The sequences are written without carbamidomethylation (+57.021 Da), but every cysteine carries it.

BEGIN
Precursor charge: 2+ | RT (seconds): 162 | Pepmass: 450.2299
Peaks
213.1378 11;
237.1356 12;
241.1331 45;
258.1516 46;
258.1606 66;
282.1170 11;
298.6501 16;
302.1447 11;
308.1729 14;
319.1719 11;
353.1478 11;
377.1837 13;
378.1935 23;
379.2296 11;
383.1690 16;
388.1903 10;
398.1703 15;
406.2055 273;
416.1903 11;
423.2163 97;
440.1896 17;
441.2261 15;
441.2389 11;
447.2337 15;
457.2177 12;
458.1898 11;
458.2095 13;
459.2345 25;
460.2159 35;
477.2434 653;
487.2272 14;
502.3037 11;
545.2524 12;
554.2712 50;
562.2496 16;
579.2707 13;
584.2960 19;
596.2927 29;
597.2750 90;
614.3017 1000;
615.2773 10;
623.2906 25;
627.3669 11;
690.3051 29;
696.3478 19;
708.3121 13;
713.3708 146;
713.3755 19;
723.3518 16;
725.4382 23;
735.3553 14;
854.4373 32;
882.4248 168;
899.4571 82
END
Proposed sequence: WVHASSGR [high, 99%]
Molecular formula: C39H58N14O11 | Monoisotopic mass: 898.4409 Da | Precursor error: +4.8 ppm | Share of listed intensity explained: 75% | Backbone bonds with an ion: 5 of 7 | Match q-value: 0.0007 | Residues whose order the peaks leave open: S6-R8
Peak assignments: internal VH 237.1356 | a2 258.1606 | y6-H2O++ 298.6501 | y3-NH3 302.1447 | internal VHA 308.1729 | y3 319.1719 | internal HASS 383.1690 | y4 406.2055 | b3 423.2163 | precursor-H2O++ 441.2261 | y5-H2O 459.2345 | y5-NH3 460.2159 | y5 477.2434 | y6-H2O 596.2927 | y6-NH3 597.2750 | y6 614.3017 | y7-NH3 696.3478 | y7 713.3708

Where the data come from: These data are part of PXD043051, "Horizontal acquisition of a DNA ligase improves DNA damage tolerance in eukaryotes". The biological source of the sample is Adineta vaga. The sample: material: whole animal soluble protein extract. Enzymatic digestion was performed using trypsin. Instrument used: timsTOF Pro.